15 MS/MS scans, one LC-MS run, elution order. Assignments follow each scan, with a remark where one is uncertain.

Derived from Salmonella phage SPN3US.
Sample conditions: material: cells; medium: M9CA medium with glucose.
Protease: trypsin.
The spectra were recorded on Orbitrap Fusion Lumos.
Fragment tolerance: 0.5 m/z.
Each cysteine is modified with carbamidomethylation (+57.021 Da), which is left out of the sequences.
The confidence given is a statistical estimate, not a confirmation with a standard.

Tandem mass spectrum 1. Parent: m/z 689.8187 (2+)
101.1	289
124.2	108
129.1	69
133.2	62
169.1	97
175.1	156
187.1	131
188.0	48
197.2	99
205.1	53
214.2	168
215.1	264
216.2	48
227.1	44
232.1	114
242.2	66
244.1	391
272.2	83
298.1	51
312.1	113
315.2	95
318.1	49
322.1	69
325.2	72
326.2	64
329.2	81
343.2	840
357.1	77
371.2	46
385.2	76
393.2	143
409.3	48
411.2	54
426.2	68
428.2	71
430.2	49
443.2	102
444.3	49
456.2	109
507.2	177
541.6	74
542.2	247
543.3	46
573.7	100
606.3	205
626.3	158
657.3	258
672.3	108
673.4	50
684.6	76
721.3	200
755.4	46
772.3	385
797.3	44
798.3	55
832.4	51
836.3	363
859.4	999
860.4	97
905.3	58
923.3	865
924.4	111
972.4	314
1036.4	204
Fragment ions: 175.1 -> y1 +R, 322.1 -> y2 +M[Oxidation], 393.2 -> y3 +A, 507.2 -> y4 +N, 606.3 -> y5 +V, 721.3 -> y6 +D, 836.3 -> y7 +N[Deamidated], 923.3 -> y8 +S, 1036.4 -> y9 +L, 215.1 -> b2 +VD, 343.2 -> b3 +Q, 456.2 -> b4 +L, 543.3 -> b5 +S, 905.3 -> y8-H2O, 573.7 -> y10-H2O²⁺, 197.2 -> b2-H2O, 325.2 -> b3-H2O, 755.4 -> b7-H2O, 187.1 -> a2, 315.2 -> a3, 428.2 -> a4, 924.4 -> y8 M+1
Ranking:
* VDQLSN[Deamidated]DVNAM[Oxidation]R: fairly high, 90%

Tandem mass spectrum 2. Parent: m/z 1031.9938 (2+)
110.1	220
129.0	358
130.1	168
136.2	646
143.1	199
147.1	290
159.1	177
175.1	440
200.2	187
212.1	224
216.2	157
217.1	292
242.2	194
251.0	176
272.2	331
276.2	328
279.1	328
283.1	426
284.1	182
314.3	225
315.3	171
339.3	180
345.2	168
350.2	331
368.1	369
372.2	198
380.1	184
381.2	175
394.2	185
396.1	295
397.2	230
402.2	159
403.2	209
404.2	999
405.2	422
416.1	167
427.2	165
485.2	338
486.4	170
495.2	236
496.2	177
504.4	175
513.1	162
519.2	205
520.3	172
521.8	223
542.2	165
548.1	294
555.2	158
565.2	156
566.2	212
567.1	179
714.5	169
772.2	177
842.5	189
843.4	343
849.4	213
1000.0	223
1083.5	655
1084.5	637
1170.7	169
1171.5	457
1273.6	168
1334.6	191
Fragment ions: 147.1 -> y1 +K, 404.2 -> y3 +TR, 519.2 -> y4 +D, 842.5 -> y7 +PLI, 1083.5 -> y10 +PGS, 1170.7 -> y11 +S, 217.1 -> b2 +TD, 380.1 -> b3 +Y, 495.2 -> b4 +D, 566.2 -> b5 +A, 129.0 -> y1-H2O, 548.1 -> b5-H2O, 136.2 -> immonium Y
Ranking:
* TDYDAYYSPGSPLIDTRK at M+1: high, 99%

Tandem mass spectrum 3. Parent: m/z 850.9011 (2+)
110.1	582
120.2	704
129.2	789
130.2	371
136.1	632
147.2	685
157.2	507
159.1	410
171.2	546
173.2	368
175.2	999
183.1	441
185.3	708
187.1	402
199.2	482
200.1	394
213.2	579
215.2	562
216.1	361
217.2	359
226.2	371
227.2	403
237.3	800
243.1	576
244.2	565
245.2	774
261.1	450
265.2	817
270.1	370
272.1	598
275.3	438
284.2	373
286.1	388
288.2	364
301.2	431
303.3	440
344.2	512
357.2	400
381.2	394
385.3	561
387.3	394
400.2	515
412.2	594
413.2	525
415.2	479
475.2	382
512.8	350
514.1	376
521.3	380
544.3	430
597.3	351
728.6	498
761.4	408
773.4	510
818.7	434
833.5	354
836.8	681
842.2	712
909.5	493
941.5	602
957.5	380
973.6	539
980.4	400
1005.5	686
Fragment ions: nothing assigned
Ranking: unassigned

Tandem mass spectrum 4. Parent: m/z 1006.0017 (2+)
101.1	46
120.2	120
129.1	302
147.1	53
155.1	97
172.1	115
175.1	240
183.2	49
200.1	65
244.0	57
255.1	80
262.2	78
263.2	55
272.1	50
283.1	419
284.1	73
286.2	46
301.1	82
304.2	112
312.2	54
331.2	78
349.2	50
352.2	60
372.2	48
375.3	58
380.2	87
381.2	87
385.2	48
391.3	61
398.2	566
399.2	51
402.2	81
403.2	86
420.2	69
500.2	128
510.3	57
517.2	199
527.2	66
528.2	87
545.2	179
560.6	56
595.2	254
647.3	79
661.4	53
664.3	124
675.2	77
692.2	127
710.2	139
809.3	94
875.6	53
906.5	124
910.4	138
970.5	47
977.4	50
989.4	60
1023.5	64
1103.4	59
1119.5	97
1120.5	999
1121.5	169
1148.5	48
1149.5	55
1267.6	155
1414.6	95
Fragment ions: 175.1 -> y1 +R, 304.2 -> y2 +E, 595.2 -> y4 +YQ, 710.2 -> y5 +N[Deamidated], 809.3 -> y6 +V, 910.4 -> y7 +T, 1023.5 -> y8 +L, 1120.5 -> y9 +P, 560.6 -> y9²⁺, 1267.6 -> y10 +F, 1414.6 -> y11 +F, 906.5 -> y15²⁺, 200.1 -> b2 +AK, 286.2 -> y2-H2O, 692.2 -> y5-H2O, 1103.4 -> y9-NH3, 183.2 -> b2-NH3, 172.1 -> a2, 120.2 -> immonium F, 1121.5 -> y9 M+1
Ranking:
* AKPGQDFFPLTVN[Deamidated]YQER: fairly high, 95%

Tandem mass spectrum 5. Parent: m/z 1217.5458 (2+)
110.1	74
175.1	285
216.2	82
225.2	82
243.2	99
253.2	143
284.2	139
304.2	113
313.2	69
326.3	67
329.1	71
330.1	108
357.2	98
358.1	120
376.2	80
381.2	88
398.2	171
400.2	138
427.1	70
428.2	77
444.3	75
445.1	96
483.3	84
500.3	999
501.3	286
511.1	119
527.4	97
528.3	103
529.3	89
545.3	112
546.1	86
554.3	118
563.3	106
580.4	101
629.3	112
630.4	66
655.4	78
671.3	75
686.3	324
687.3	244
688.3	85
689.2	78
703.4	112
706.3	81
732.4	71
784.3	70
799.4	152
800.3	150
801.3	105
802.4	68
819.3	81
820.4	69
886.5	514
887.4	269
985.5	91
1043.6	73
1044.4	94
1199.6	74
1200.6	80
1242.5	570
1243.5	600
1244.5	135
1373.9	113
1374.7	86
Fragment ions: 175.1 -> y1 +R, 304.2 -> y2 +E, 500.3 -> y4 +PV, 629.3 -> y5 +E, 686.3 -> y6 +G, 799.4 -> y7 +L, 886.5 -> y8 +S, 985.5 -> y9 +V, 1242.5 -> y11 +PC, 330.1 -> b3 +SNQ, 445.1 -> b4 +N[Deamidated], 706.3 -> b6 +TC, 819.3 -> b7 +I, 483.3 -> y4-NH3, 313.2 -> b3-NH3, 427.1 -> b4-H2O, 428.2 -> b4-NH3, 528.3 -> b5-H2O, 1043.6 -> b9-H2O, 1044.4 -> b9-NH3, 501.3 -> y4 M+1, 887.4 -> y8 M+1
Ranking:
* SNQN[Deamidated]TCINQMPCVSLGEPVER: medium, 65%
* SN[Deamidated]QNTCINQMPCVSLGEPVER: very low, 25%
* SNQ[Deamidated]NTCINQMPCVSLGEPVER: very low, 5%
Too few site-determining ions to place the modification firmly.

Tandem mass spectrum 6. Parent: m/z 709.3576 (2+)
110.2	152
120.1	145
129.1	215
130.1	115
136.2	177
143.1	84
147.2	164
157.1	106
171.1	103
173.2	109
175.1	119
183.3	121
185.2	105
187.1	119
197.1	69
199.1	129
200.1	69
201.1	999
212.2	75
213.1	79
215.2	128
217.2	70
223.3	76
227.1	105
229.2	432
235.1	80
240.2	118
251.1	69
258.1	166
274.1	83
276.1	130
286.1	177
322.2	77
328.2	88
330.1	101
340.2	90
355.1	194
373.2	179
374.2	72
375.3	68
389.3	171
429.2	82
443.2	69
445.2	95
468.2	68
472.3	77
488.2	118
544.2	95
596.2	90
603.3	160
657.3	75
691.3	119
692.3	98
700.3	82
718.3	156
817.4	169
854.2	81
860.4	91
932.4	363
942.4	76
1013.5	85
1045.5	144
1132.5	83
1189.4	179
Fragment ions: 147.2 -> y1 +K, 276.1 -> y2 +E, 389.3 -> y3 +I, 488.2 -> y4 +V, 603.3 -> y5 +D, 718.3 -> y6 +N[Deamidated], 817.4 -> y7 +V, 932.4 -> y8 +D, 1045.5 -> y9 +L, 1132.5 -> y10 +S, 1189.4 -> y11 +G, 229.2 -> b2 +DL, 286.1 -> b3 +G, 373.2 -> b4 +S, 129.1 -> y1-H2O, 212.2 -> b2-NH3, 355.1 -> b4-H2O, 468.2 -> b5-H2O, 201.1 -> a2, 258.1 -> a3 or y2-H2O
Ranking:
* DLGSLDVN[Deamidated]DVIEK: high, 99%

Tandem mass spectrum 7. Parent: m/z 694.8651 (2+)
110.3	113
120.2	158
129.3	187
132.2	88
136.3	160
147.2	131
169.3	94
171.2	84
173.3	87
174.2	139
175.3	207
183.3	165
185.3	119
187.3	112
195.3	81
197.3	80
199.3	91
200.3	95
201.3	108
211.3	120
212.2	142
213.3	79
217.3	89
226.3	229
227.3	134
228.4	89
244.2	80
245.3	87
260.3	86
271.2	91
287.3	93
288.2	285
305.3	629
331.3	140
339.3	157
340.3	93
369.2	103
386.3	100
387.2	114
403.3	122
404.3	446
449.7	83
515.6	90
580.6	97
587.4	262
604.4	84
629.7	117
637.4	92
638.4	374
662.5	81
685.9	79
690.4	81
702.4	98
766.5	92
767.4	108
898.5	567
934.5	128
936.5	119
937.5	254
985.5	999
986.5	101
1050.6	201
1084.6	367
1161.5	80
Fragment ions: 175.3 -> y1 +R, 403.3 -> y3 +VE, 587.4 -> y5 +AI, 702.4 -> y6 +D, 898.5 -> y8 +PV, 985.5 -> y9 +S, 1084.6 -> y10 +V, 305.3 -> b2 +NW[Trp->Kynurenin], 404.3 -> b3 +V, 288.2 -> b2-NH3, 387.2 -> b3-NH3, 287.3 -> b2-H2O or y2-NH3, 386.3 -> b3-H2O or y3-NH3, 685.9 -> parent-H2O²⁺
Ranking:
* NW[Trp->Kynurenin]VSPVDAIVER: fairly high, 90%

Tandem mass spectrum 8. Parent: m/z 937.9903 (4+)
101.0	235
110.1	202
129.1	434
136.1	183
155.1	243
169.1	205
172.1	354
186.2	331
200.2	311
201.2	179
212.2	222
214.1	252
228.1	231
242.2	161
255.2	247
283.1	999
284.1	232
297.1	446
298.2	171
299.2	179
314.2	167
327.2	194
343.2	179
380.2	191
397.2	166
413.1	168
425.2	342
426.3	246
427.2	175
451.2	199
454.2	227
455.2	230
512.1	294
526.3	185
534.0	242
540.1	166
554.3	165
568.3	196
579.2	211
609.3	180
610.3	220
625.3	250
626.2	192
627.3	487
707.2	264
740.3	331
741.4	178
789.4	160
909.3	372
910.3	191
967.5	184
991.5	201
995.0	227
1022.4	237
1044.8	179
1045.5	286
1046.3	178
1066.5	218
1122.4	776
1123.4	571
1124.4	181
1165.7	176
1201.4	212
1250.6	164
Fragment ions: 454.2 -> y4, 413.1 -> y8²⁺, 1122.4 -> y11 +PEA, 1250.6 -> y12 +K, 1045.5 -> y19²⁺, 1165.7 -> y21²⁺ +QL, 155.1 -> b2 +[Delta:H(2)C(2)]-AG, 283.1 -> b3 +Q, 380.2 -> b4 +P, 451.2 -> b5 +A, 579.2 -> b6 +Q, 707.2 -> b7 +Q, 909.3 -> b9 +SD, 1022.4 -> b10 +L, 129.1 -> y1-H2O, 299.2 -> y3-H2O, 110.1 -> immonium H, 136.1 -> immonium Y, 910.3 -> b9 M+1, 1123.4 -> y11 M+1
Ranking:
* [Delta:H(2)C(2)]-AGQPAQQSDLINVAQLTAQYYVLKPEAGNAEHAVK: fairly high, 90%

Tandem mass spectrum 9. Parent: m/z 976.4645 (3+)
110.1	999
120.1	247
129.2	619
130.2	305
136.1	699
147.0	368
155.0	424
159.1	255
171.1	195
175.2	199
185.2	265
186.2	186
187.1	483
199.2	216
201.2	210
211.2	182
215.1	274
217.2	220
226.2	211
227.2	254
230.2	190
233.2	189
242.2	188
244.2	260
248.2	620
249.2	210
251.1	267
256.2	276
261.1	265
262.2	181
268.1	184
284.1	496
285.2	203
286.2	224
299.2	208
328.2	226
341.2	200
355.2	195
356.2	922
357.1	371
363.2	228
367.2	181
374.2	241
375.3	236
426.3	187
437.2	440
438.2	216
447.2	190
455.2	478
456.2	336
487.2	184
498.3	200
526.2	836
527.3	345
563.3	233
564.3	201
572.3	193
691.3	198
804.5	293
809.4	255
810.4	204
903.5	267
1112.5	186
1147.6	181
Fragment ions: 147.0 -> y1 +K, 248.2 -> y2 +T, 363.2 -> y3 +D, 563.3 -> y5 +SL, 691.3 -> y6 +Q, 804.5 -> y7 +I, 903.5 -> y8 +V, 356.2 -> b2 +HW[Dioxidation], 455.2 -> b3 +V, 526.2 -> b4 +A, 809.4 -> b6 +PW, 230.2 -> y2-H2O, 437.2 -> b3-H2O, 328.2 -> a2, 498.3 -> a4, 110.1 -> immonium H, 136.1 -> immonium Y, 159.1 -> immonium W, 527.3 -> b4 M+1
Ranking:
* HW[Dioxidation]VAPWYSESDYEVDKVIQSLDTK: fairly high, 90%

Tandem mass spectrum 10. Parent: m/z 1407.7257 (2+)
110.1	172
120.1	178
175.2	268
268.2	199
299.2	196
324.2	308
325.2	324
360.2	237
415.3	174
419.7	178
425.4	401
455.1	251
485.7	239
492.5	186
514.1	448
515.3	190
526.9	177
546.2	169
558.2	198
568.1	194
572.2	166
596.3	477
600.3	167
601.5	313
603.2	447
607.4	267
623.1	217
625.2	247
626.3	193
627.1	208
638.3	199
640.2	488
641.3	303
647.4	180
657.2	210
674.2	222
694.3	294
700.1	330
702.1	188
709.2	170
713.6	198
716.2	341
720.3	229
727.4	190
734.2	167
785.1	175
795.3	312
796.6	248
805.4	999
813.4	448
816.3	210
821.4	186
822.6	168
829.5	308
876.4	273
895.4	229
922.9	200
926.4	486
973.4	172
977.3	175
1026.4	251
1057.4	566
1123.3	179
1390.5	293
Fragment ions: 607.4 -> y5, 720.3 -> y6 +L, 821.4 -> y7 +T, 977.3 -> y9 +GV, 674.2 -> b5, 1026.4 -> b8 +NTH, 1123.3 -> b9 +P, 120.1 -> immonium F
Ranking:
* HLEFFNTHPYVAAPVLGVTLAMEEK at M+1: low, 50%
* GQLRVGKQADLAVLNQPFMTMPEDR: very low, 10%
More than one sequence is compatible with the scan.

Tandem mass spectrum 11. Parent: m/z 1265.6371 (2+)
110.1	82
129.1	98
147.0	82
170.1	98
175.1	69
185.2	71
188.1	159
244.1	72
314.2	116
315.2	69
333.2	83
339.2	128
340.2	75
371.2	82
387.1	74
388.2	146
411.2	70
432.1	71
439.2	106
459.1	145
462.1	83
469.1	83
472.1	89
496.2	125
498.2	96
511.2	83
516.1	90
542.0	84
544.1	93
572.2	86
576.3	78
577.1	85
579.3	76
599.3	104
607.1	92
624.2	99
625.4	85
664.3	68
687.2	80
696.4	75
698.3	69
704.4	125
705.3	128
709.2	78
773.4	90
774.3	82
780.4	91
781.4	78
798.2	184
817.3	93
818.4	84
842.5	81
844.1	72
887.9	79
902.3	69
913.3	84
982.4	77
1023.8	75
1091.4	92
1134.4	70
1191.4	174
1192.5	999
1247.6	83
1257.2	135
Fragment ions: 147.0 -> y1 +K, 333.2 -> y2 +W, 462.1 -> y3 +E, 576.3 -> y4 +N, 704.4 -> y5 +Q, 817.3 -> y6 +I, 496.2 -> b6, 624.2 -> b7 +Q, 780.4 -> b9 +GV, 129.1 -> y1-H2O, 687.2 -> y5-NH3, 664.3 -> b8-NH3
Ranking:
* GGGNPLQGVM[Oxidation]GSLGGLQTAIQNEWK at M+2: fairly high, 90%

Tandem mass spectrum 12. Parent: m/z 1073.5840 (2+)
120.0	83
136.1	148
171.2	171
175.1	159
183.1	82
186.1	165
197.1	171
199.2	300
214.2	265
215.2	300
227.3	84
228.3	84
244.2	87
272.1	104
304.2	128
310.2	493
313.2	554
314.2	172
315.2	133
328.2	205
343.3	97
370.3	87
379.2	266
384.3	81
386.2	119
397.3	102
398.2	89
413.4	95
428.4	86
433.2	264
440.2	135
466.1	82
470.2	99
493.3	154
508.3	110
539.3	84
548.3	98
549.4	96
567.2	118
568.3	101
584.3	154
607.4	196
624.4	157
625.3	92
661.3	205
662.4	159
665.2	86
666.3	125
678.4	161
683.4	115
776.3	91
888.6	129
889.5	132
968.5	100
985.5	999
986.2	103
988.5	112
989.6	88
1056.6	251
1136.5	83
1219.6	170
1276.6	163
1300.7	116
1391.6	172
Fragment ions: 175.1 -> y1 +R, 379.2 -> y3 +FG, 508.3 -> y4 +E, 607.4 -> y5 +V, 678.4 -> y6 +A, 888.6 -> y8 +PI, 985.5 -> y9 +P, 1056.6 -> y10 +A, 1219.6 -> y11 +Y, 1276.6 -> y12 +G, 1391.6 -> y13 +N[Deamidated], 215.2 -> b2 +IT, 328.2 -> b3 +L, 214.2 -> y2-H2O, 661.3 -> y6-NH3, 968.5 -> y9-NH3, 197.1 -> b2-H2O, 310.2 -> b3-H2O, 624.4 -> b6-H2O, 120.0 -> immonium F, 136.1 -> immonium Y
Ranking:
* ITLLSNLN[Deamidated]GYAPPIAVEFGR: high, 98%

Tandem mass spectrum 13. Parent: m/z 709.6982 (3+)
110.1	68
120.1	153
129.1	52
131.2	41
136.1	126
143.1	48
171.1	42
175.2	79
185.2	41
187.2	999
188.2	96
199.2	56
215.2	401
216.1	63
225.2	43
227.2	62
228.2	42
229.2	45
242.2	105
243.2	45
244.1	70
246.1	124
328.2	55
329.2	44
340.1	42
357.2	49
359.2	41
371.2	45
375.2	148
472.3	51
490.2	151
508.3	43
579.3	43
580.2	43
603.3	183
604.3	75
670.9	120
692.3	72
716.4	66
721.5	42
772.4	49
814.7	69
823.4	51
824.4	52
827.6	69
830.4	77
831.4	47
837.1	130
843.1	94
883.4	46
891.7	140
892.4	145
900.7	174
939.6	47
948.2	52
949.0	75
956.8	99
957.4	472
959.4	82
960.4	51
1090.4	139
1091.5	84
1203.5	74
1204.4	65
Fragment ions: 175.2 -> y1 +R, 246.1 -> y2 +A, 375.2 -> y3 +E, 490.2 -> y4 +D, 603.3 -> y5 +L, 716.4 -> y6 +L, 830.4 -> y7 +N, 959.4 -> y8 +E, 1090.4 -> y9 +M, 1203.5 -> y10 +L, 670.9 -> y11²⁺ +H, 721.5 -> y12²⁺ +T, 900.7 -> y15²⁺ +QET, 957.4 -> y16²⁺ +L, 215.2 -> b2 +TI, 328.2 -> b3 +L, 357.2 -> y3-H2O, 472.3 -> y4-H2O, 891.7 -> y15-H2O²⁺, 187.2 -> a2, 110.1 -> immonium H, 604.3 -> y5 M+1, 831.4 -> y7 M+1, 960.4 -> y8 M+1, 1091.5 -> y9 M+1, 1204.4 -> y10 M+1
Ranking:
* TILQETTHLMENLLDEAR: high, 99%

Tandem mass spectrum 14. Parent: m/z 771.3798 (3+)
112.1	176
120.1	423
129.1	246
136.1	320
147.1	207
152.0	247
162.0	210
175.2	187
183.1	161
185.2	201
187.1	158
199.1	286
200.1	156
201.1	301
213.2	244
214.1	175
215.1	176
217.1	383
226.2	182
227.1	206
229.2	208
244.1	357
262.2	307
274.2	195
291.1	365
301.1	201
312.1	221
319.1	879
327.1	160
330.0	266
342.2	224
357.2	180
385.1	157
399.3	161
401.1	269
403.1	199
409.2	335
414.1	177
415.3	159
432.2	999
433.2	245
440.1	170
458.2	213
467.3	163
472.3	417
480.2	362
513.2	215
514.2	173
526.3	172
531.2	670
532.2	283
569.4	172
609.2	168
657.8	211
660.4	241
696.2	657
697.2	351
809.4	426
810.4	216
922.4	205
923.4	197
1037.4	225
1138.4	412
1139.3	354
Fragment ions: 147.1 -> y1 +K, 262.2 -> y2 +D, 409.2 -> y3 +F, 480.2 -> y4 +A, 609.2 -> y5 +E, 696.2 -> y6 +S, 809.4 -> y7 +L, 922.4 -> y8 +L, 1037.4 -> y9 +D, 1138.4 -> y10 +T, 319.1 -> b2 +[Acetyl]-FE, 432.2 -> b3 +L, 531.2 -> b4 +V, 660.4 -> b5 +E, 129.1 -> y1-H2O, 301.1 -> b2-H2O, 414.1 -> b3-H2O, 513.2 -> b4-H2O, 162.0 -> a1, 291.1 -> a2, 120.1 -> immonium F, 433.2 -> b3 M+1, 532.2 -> b4 M+1, 697.2 -> y6 M+1, 810.4 -> y7 M+1, 1139.3 -> y10 M+1
Ranking:
* [Acetyl]-FELVEGTDQITDLLSEAFDK: medium, 75%

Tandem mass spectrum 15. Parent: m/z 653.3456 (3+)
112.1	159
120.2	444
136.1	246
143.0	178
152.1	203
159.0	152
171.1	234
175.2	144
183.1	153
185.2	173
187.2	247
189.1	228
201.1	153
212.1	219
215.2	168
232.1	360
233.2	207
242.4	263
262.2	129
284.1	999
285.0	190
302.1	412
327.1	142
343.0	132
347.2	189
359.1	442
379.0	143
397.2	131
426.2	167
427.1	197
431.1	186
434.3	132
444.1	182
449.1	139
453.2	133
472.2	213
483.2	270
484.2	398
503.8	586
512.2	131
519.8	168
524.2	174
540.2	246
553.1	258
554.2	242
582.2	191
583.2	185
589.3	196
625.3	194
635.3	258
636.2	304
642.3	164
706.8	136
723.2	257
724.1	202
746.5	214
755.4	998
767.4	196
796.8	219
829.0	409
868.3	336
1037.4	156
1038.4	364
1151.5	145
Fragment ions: 175.2 -> y1 +R, 232.1 -> y2 +G, 347.2 -> y3 +N[Deamidated], 484.2 -> y4 +H, 767.4 -> y7 +IAV, 868.3 -> y8 +T, 1038.4 -> y10 +GL, 519.8 -> y10²⁺, 1151.5 -> y11 +I, 706.8 -> y13²⁺ +NM[Oxidation], 755.4 -> y14²⁺ +P, 829.0 -> y15²⁺ +F, 553.1 -> y15³⁺, 189.1 -> b2 +ST, 302.1 -> b3 +I, 449.1 -> b4 +F, 636.2 -> y6-H2O, 171.1 -> b2-H2O, 284.1 -> b3-H2O, 431.1 -> b4-H2O, 642.3 -> b6-H2O, 120.2 -> immonium F
Ranking:
* STIFPNM[Oxidation]IGLTIAVHN[Deamidated]GR: fairly high, 90%